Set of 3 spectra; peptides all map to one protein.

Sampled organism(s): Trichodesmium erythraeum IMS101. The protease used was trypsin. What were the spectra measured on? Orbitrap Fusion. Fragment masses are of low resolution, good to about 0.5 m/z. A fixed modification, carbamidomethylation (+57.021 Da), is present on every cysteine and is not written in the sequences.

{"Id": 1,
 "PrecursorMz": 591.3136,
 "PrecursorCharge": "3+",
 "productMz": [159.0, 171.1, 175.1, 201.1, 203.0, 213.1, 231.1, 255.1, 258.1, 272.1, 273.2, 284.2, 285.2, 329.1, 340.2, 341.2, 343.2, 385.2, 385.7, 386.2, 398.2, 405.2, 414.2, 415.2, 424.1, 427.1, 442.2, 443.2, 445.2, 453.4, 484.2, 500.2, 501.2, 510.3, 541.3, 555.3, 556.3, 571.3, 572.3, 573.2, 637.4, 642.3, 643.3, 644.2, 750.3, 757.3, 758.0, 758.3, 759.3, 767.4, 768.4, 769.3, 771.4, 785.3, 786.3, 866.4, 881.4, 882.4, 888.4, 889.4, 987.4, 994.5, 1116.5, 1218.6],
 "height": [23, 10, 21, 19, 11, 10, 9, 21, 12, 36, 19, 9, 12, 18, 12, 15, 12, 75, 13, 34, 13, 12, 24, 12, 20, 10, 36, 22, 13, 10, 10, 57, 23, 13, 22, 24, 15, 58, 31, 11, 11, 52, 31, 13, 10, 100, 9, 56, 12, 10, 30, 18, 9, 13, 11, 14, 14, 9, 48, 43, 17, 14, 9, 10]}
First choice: TGLGIITEVMDAADLPR [confident, 99%]
Assignments:
| m/z | ion |
|---|---|
| 175.1 | y1 |
| 385.2 | y3 |
| 500.2 | y4 |
| 571.3 | y5 |
| 642.3 | y6 |
| 757.3 | y7 |
| 888.4 | y8 |
| 445.2 | y8²⁺ |
| 987.4 | y9 |
| 1116.5 | y10 |
| 159.0 | b2 |
| 329.1 | b4 |
| 442.2 | b5 |
| 555.3 | b6 |
| 785.3 | b8 |
| 424.1 | b5-H2O |
| 767.4 | b8-H2O |
| 866.4 | b9-H2O |
| 414.2 | a5 |
| 255.1 | y2-NH3 or b3-NH3 |
| 272.1 | y2 or b3 |
| 501.2 | y4 iso1 |

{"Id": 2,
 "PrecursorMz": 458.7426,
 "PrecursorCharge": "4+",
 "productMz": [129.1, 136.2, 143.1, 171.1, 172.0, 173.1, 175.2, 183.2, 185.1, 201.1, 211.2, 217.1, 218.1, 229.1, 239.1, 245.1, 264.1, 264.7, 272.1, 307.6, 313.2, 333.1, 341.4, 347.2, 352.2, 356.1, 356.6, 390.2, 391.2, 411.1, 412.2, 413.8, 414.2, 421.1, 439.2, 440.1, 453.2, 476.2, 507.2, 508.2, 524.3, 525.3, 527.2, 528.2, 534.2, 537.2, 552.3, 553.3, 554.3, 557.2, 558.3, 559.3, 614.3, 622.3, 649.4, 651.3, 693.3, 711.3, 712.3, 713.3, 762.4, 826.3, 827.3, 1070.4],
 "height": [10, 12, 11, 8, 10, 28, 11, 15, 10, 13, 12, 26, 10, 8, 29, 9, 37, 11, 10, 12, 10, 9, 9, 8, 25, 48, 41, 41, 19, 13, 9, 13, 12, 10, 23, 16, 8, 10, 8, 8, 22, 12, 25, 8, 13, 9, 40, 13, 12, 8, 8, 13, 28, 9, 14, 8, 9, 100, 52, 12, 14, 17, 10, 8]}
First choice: SLTHLPIMIDPSHGTGR [confident, 99%]
Assignments:
| m/z | ion |
|---|---|
| 175.2 | y1 |
| 333.1 | y3 |
| 390.2 | y4 |
| 527.2 | y5 |
| 264.1 | y5²⁺ |
| 614.3 | y6 |
| 307.6 | y6²⁺ |
| 711.3 | y7 |
| 356.1 | y7²⁺ |
| 826.3 | y8 |
| 413.8 | y8²⁺ |
| 1070.4 | y10 |
| 201.1 | b2 |
| 439.2 | b4 |
| 552.3 | b5 |
| 649.4 | b6 |
| 762.4 | b7 |
| 693.3 | y7-H2O |
| 173.1 | a2 |
| 524.3 | a5 |
| 528.2 | y5 iso1 |
| 553.3 | b5 iso1 |
| 712.3 | y7 iso1 |
| 827.3 | y8 iso1 |

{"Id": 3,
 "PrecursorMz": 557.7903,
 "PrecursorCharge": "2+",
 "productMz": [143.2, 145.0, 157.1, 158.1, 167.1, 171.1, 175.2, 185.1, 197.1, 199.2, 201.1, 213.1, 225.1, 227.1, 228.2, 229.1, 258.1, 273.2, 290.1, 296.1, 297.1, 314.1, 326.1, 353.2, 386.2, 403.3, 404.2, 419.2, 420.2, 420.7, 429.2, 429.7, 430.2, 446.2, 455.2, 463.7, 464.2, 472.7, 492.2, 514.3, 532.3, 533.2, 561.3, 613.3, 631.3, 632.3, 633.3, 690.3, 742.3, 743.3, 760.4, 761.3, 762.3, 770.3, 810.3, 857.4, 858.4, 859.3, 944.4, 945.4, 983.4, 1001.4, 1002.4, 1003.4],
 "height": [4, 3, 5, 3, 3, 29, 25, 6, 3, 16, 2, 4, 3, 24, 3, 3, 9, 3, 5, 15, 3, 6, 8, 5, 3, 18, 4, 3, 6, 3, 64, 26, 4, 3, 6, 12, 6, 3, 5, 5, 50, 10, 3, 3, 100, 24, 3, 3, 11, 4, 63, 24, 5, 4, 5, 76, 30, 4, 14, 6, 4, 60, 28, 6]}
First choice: IGSPEVEIDR [confident, 99%]
Assignments:
| m/z | ion |
|---|---|
| 175.2 | y1 |
| 290.1 | y2 |
| 403.3 | y3 |
| 532.3 | y4 |
| 631.3 | y5 |
| 760.4 | y6 |
| 857.4 | y7 |
| 429.2 | y7²⁺ |
| 944.4 | y8 |
| 472.7 | y8²⁺ |
| 1001.4 | y9 |
| 171.1 | b2 |
| 258.1 | b3 |
| 157.1 | y1-H2O |
| 273.2 | y2-NH3 |
| 386.2 | y3-NH3 |
| 514.3 | y4-H2O |
| 613.3 | y5-H2O |
| 742.3 | y6-H2O |
| 463.7 | y8-H2O²⁺ |
| 983.4 | y9-H2O |
| 143.2 | a2 |
| 404.2 | y3 iso1 |
| 533.2 | y4 iso1 |
| 632.3 | y5 iso1 |
| 761.3 | y6 iso1 |
| 858.4 | y7 iso1 |
| 945.4 | y8 iso1 |
| 1002.4 | y9 iso1 |

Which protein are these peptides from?
3-deoxy-D-arabinoheptulosonate-7-phosphate synthase (Tery_0171, Q11A11).

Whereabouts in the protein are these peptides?
IGSPEVEIDR (7-16), TGLGIITEVMDAADLPR (165-181), SLTHLPIMIDPSHGTGR (269-285).

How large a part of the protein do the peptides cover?
44 of 353 residues covered (12%).